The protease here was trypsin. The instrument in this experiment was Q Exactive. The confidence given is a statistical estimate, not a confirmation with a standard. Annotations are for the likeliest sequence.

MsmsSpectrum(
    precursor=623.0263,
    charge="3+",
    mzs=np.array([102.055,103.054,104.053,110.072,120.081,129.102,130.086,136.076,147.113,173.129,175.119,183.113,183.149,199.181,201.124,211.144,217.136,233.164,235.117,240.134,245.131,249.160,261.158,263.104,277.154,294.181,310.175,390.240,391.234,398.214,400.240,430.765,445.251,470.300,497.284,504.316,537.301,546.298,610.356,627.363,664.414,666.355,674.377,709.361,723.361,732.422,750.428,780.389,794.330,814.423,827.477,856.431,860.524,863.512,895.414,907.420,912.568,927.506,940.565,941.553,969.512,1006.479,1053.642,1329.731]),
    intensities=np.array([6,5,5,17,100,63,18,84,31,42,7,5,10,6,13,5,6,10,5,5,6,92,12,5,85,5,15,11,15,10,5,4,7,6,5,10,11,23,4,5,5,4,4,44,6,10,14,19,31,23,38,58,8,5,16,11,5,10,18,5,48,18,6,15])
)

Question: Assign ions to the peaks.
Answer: y1 +K (147.113); y2 +N (261.158); y3 +H (398.214); y4 +V (497.284); y7 +GM(ox)I (814.423); y8 +L (927.506); b2 +SL (201.124); b6 (664.414); b7 +Y (827.477); b8 +I (940.565); b9 +L (1053.642); y1-H2O (129.102); y1-NH3 (130.086); y7-CH4SO (750.428); y8-CH4SO (863.512); b2-H2O (183.113); a2 (173.129); a8 (912.568); internal IYI (390.240); internal PRPIY (627.363); M immonium (104.053); H immonium (110.072); Y immonium (136.076)

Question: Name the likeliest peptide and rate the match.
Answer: SLPRPIYILGM(ox)IVHNK (prob. 99%)

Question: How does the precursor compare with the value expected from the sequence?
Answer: The m/z should be 623.0256 in theory, so the error is +1.1 ppm.

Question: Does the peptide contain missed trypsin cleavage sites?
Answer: There are none.